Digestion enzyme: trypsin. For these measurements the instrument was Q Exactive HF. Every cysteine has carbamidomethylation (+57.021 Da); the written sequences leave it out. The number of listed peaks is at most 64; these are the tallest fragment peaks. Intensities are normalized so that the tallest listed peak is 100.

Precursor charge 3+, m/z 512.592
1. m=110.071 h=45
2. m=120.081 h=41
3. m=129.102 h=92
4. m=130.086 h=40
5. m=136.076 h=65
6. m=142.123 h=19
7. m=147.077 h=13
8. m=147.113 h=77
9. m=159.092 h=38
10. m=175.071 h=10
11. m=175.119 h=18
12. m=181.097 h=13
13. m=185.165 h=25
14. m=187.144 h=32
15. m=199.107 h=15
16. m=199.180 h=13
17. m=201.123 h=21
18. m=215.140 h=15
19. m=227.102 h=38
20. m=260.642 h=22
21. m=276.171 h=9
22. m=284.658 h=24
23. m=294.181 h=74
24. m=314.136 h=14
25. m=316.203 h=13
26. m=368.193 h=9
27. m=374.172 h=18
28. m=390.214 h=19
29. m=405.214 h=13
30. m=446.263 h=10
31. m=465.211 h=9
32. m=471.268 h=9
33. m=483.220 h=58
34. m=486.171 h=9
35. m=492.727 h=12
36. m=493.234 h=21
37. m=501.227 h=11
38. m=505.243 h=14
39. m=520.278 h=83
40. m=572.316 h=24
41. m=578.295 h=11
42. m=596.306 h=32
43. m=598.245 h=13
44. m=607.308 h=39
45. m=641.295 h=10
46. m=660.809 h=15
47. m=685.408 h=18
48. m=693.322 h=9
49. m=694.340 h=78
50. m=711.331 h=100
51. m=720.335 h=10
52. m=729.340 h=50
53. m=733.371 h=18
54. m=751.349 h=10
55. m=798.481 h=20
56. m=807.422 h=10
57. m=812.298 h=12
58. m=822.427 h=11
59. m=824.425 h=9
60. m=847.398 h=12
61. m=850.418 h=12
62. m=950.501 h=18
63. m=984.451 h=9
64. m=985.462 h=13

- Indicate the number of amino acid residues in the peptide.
  It contains 14 residues.

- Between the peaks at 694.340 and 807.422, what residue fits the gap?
  The residue matching the gap of 113.082 is leucine or isoleucine (L/I), residue mass 113.084.

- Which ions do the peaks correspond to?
  120.081 Imm-F, 129.102 y1-H2O, 130.086 y1-NH3, 147.077 internal-SS-CO, 147.113 y1, 175.071 internal-SS, 199.107 internal-PE-CO, 201.123 internal-IS, 227.102 internal-PE, 260.642 y4++, 276.171 y2-H2O, 294.181 y2, 314.136 internal-SPE, 368.193 b4-H2O, 374.172 internal-PEF, 405.214 y3-H2O, 483.220 b5-H2O, 501.227 b5, 520.278 y4, 596.306 b6-H2O, 607.308 y5, 694.340 y6, 711.331 b7-H2O, 729.340 b7, 807.422 y7

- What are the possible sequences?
  EGAKDIDISSPEFK
Est. probability: 99%